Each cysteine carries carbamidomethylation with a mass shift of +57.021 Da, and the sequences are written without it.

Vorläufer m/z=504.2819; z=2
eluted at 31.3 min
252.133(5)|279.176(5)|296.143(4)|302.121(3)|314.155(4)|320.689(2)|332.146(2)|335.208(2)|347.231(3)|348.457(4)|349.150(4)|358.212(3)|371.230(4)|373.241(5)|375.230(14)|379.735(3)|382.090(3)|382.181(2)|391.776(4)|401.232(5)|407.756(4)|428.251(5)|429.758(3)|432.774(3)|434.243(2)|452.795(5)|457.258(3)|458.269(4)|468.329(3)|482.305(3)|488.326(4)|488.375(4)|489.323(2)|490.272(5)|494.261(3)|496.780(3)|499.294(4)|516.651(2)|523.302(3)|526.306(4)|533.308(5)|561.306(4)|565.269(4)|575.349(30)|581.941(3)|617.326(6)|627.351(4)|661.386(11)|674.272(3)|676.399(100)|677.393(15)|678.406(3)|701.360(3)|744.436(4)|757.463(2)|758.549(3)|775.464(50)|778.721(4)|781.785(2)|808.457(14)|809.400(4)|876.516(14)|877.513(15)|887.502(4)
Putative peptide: MTVTSLLSR, very strong
Modified residues: none
Molecular formula: C42H78N12O14S
Bond coverage: 6 of 8
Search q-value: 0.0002
Organism: Ovis aries
Neutral mass: 1006.549 Da
Order taken from the database: L7-R9
Interpreted peaks: 375.230 (y3), 488.326 (y4), 575.349 (y5), 676.399 (y6), 775.464 (y7), 876.516 (y8), 358.212 (y3-NH3), 279.176 (y5-H2O(2+)), 757.463 (y7-H2O), 429.758 (y8-H2O(2+)), 314.155 (b3-H2O), 877.513 (y8+i)

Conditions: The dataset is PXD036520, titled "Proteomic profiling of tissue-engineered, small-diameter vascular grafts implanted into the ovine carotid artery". Species sampled: Ovis aries. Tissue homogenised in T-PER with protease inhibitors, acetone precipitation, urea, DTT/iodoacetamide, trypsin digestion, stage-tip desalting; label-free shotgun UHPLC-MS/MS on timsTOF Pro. The peptides result from digestion with trypsin. Instrument for these spectra: timsTOF Pro.